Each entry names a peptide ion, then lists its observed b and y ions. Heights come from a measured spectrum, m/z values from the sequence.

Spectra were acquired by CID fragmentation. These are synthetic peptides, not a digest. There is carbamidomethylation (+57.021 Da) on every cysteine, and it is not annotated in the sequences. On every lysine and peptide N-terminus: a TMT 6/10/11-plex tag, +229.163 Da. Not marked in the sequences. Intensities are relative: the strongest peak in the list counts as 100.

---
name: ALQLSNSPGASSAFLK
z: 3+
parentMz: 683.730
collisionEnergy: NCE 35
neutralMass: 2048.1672
mass: [301.207, 376.276, 397.752, 414.291, 441.268, 476.787, 489.360, 505.298, 542.350, 553.824, 597.340, 636.428, 654.361, 655.434, 697.878, 707.465, 742.466, 794.497, 818.449, 856.509, 874.991, 881.529, 943.541, 952.567, 1009.588, 1106.641, 1168.652, 1193.673]
abundance: [6, 100, 2, 5, 4, 2, 62, 4, 9, 20, 9, 83, 27, 38, 2, 54, 9, 10, 5, 13, 2, 13, 30, 2, 1, 5, 5, 1]
assignment: ["b1", "y1", "y5^2+", "b2", "y6^2+", "y7^2+", "y2", "y8^2+", "b3", "y9^2+", "y10^2+", "y3", "y11^2+", "b4", "y12^2+", "y4", "b5", "y5", "y14^2+", "b6", "y15^2+", "y6", "b7", "y7", "y8", "y9", "b10", "y10"]

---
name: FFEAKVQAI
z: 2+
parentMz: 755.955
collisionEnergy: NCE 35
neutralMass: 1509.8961
mass: [331.198, 377.239, 430.266, 524.307, 541.326, 567.840, 590.860, 653.350, 654.889, 724.387, 787.524, 858.561, 987.604, 1081.645, 1134.672, 1180.713]
abundance: [3, 38, 2, 18, 100, 2, 21, 43, 80, 25, 13, 38, 15, 7, 17, 5]
assignment: ["y3", "b1", "y4", "b2", "b5^2+", "y8^2+", "b6^2+", "b3", "b7^2+", "b4", "y5", "y6", "y7", "b5", "y8", "b6"]

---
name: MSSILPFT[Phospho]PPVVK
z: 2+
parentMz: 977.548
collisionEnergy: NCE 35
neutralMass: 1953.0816
mass: [361.211, 376.276, 448.243, 475.344, 535.275, 574.413, 597.330, 648.359, 671.465, 710.414, 761.443, 768.518, 797.446, 858.496, 949.532, 1005.564, 1096.600, 1193.653, 1306.737, 1419.821, 1479.752, 1578.820]
abundance: [1, 12, 1, 5, 4, 4, 1, 14, 3, 2, 42, 100, 3, 6, 21, 3, 7, 13, 2, 1, 1, 4]
assignment: ["b1", "y1", "b2", "y2", "b3", "y3", "y8^2+", "b4", "y4", "y10^2+", "b5", "y5", "y12^2+", "b6", "y6", "b7", "y7", "y8", "y9", "y10", "b11", "b12"]

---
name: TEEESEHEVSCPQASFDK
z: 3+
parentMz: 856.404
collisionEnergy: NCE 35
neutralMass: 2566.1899
mass: [376.276, 460.260, 491.303, 511.279, 536.243, 589.303, 600.765, 634.811, 638.371, 650.299, 693.815, 718.346, 725.403, 748.866, 773.830, 796.440, 805.378, 817.396, 822.356, 881.917, 886.386, 921.904, 924.499, 925.433, 934.420, 965.420, 1021.552, 1038.955, 1054.476, 1071.479, 1096.468, 1118.997, 1181.582, 1200.522, 1268.614, 1299.590, 1367.683, 1386.622, 1546.653]
abundance: [38, 3, 9, 12, 26, 4, 100, 3, 21, 75, 15, 11, 37, 4, 23, 27, 7, 11, 17, 1, 25, 13, 5, 4, 27, 13, 63, 4, 2, 8, 17, 4, 6, 6, 14, 9, 10, 1, 5]
assignment: ["y1", "b2", "y2", "y7^2+", "b7^2+", "b3", "b8^2+", "y9^2+", "y3", "b9^2+", "b10^2+", "b4", "y4", "y11^2+", "b11^2+", "y5", "b5", "y12^2+", "b12^2+", "y13^2+", "b13^2+", "b14^2+", "y6", "y14^2+", "b6", "b15^2+", "y7", "b16^2+", "y16^2+", "b7", "b17^2+", "y17^2+", "y8", "b8", "y9", "b9", "y10", "b10", "b11"]

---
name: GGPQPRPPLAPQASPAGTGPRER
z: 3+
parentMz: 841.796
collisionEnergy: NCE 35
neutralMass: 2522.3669
mass: [287.192, 411.743, 470.752, 514.268, 549.786, 565.338, 569.324, 600.856, 613.815, 614.337, 662.342, 666.377, 697.860, 713.412, 715.385, 748.930, 772.406, 792.446, 802.929, 822.478, 851.455, 876.491, 905.002, 940.496, 955.526, 978.032, 984.037, 1027.528, 1032.563, 1090.588, 1098.565, 1110.614, 1119.099, 1129.668, 1175.135, 1200.705, 1323.676, 1583.885]
abundance: [1, 4, 4, 1, 1, 4, 4, 4, 1, 1, 7, 1, 3, 7, 1, 7, 3, 21, 3, 100, 4, 3, 3, 6, 3, 3, 4, 1, 3, 1, 3, 10, 1, 3, 45, 7, 1, 3]
assignment: ["b1", "b6^2+", "y9^2+", "y10^2+", "y11^2+", "b9^2+", "b4", "b10^2+", "y12^2+", "y5", "y13^2+", "b5", "y14^2+", "b12^2+", "y6", "b13^2+", "y7", "b14^2+", "y16^2+", "b6", "y17^2+", "b16^2+", "b17^2+", "y9", "b18^2+", "y19^2+", "b19^2+", "y10", "b20^2+", "y21^2+", "y11", "b21^2+", "y22^2+", "b9", "b22^2+", "b10", "y13", "b14"]

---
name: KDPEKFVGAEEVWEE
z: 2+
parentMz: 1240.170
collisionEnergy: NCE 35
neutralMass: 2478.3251
mass: [587.428, 702.455, 766.476, 794.987, 830.505, 895.027, 928.550, 946.959, 948.395, 959.548, 1009.082, 1047.463, 1102.122, 1166.643, 1194.531, 1285.808, 1432.877, 1531.945, 1551.789, 1588.967, 1660.004, 1777.885, 1892.911]
abundance: [11, 100, 12, 6, 14, 24, 10, 1, 2, 67, 67, 3, 22, 51, 2, 5, 5, 9, 6, 2, 2, 53, 3]
assignment: ["b1", "b2", "b7^2+", "b8^2+", "b9^2+", "b10^2+", "b4", "y14^2+", "y8", "b11^2+", "b12^2+", "y9", "b13^2+", "b14^2+", "y10", "b5", "b6", "b7", "y11", "b8", "b9", "y13", "y14"]

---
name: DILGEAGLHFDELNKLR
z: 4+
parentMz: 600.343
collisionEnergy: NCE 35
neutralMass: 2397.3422
mass: [175.119, 288.203, 345.197, 380.256, 436.798, 458.281, 467.600, 501.319, 505.294, 524.302, 547.981, 558.832, 568.319, 571.365, 590.995, 610.002, 628.387, 632.367, 641.853, 645.461, 647.697, 685.391, 699.367, 700.896, 704.389, 742.084, 757.429, 759.504, 763.888, 785.949, 820.430, 821.467, 828.466, 877.452, 885.488, 885.989, 914.499, 971.041, 998.572, 1001.630]
abundance: [2, 2, 4, 1, 22, 10, 65, 44, 9, 16, 82, 28, 25, 20, 18, 2, 13, 56, 5, 1, 2, 4, 23, 100, 10, 11, 59, 3, 16, 36, 3, 18, 8, 2, 32, 12, 7, 4, 24, 2]
assignment: ["y1", "y2", "b1", "y4^2+", "y5^2+", "b2", "y9^3+", "y6^2+", "y10^3+", "y11^3+", "y12^3+", "y7^2+", "b9^2+", "b3", "y13^3+", "y14^3+", "b4", "y8^2+", "b10^2+", "y3", "y15^3+", "y16^3+", "b11^2+", "y9^2+", "b15^3+", "b16^3+", "b5", "y4", "b12^2+", "y11^2+", "b13^2+", "y12^2+", "b6", "b14^2+", "b7", "y13^2+", "y14^2+", "y15^2+", "b8", "y6"]

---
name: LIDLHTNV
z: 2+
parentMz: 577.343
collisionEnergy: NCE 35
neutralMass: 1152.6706
mass: [232.129, 333.177, 343.254, 411.258, 456.338, 461.782, 470.236, 518.803, 571.365, 583.320, 684.449, 698.347, 811.431, 821.508, 922.556]
abundance: [2, 6, 3, 20, 2, 59, 8, 100, 76, 10, 16, 1, 2, 22, 5]
assignment: ["y2", "y3", "b1", "b5^2+", "b2", "b6^2+", "y4", "b7^2+", "b3", "y5", "b4", "y6", "y7", "b5", "b6"]

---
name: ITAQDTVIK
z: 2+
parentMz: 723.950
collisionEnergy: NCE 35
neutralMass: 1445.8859
mass: [343.254, 345.242, 376.276, 444.302, 489.360, 502.303, 515.339, 552.827, 588.428, 643.398, 689.476, 758.425, 804.503, 859.472, 932.561, 958.541, 1003.599, 1071.625, 1104.646]
abundance: [27, 1, 72, 26, 39, 4, 23, 1, 18, 28, 100, 96, 24, 20, 20, 38, 24, 41, 61]
assignment: ["b1", "y4^2+", "y1", "b2", "y2", "y7^2+", "b3", "y8^2+", "y3", "b4", "y4", "b5", "y5", "b6", "y6", "b7", "y7", "b8", "y8"]

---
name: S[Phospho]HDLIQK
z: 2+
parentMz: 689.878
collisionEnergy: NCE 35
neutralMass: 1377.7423
mass: [365.755, 376.276, 381.673, 397.169, 423.268, 438.215, 491.798, 502.244, 504.334, 534.227, 617.418, 649.254, 730.502, 762.339, 845.529, 875.423, 982.588, 1003.481]
abundance: [1, 70, 1, 21, 2, 3, 5, 51, 44, 14, 60, 88, 100, 17, 26, 24, 43, 20]
assignment: ["y4^2+", "y1", "b4^2+", "b1", "y5^2+", "b5^2+", "y6^2+", "b6^2+", "y2", "b2", "y3", "b3", "y4", "b4", "y5", "b5", "y6", "b6"]

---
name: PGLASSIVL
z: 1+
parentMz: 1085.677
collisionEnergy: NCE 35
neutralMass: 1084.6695
mass: [384.244, 497.328, 568.366, 655.398, 742.430, 855.514, 954.582]
abundance: [4, 13, 16, 14, 42, 66, 100]
assignment: ["b2", "b3", "b4", "b5", "b6", "b7", "b8"]

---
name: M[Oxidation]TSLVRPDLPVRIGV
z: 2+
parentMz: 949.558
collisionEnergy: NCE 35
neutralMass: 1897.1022
mass: [640.414, 667.419, 710.935, 753.498, 761.459, 777.438, 805.966, 862.508, 868.525, 891.019, 933.539, 965.578, 1145.619, 1258.703]
abundance: [8, 2, 5, 100, 2, 1, 5, 3, 15, 6, 3, 5, 46, 3]
assignment: ["y6", "y12^2+", "y13^2+", "y7", "y14^2+", "b5", "b12^2+", "b13^2+", "y8", "b14^2+", "b6", "y9", "b8", "b9"]

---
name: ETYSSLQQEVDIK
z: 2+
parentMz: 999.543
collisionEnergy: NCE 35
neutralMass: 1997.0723
mass: [359.213, 376.276, 460.260, 489.360, 604.387, 623.324, 703.455, 710.356, 769.917, 797.388, 820.441, 832.498, 910.472, 960.556, 1038.531, 1088.615, 1166.589, 1201.699, 1288.731, 1295.632, 1375.763, 1394.700, 1509.727, 1538.826, 1622.811, 1639.874]
abundance: [10, 32, 10, 95, 29, 15, 24, 17, 5, 17, 2, 20, 24, 20, 27, 17, 17, 12, 17, 24, 22, 22, 100, 7, 27, 15]
assignment: ["b1", "y1", "b2", "y2", "y3", "b3", "y4", "b4", "y11^2+", "b5", "y12^2+", "y5", "b6", "y6", "b7", "y7", "b8", "y8", "y9", "b9", "y10", "b10", "b11", "y11", "b12", "y12"]

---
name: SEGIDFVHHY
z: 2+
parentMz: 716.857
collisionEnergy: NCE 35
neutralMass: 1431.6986
mass: [317.202, 319.140, 446.245, 456.199, 503.266, 555.267, 557.790, 616.350, 626.320, 702.336, 731.377, 817.363, 878.446, 977.514, 987.468, 1114.573, 1116.511]
abundance: [1, 37, 7, 16, 4, 7, 73, 8, 86, 27, 53, 2, 21, 76, 5, 100, 3]
assignment: ["b1", "y2", "b2", "y3", "b3", "y4", "b8^2+", "b4", "b9^2+", "y5", "b5", "y6", "b6", "b7", "y8", "b8", "y9"]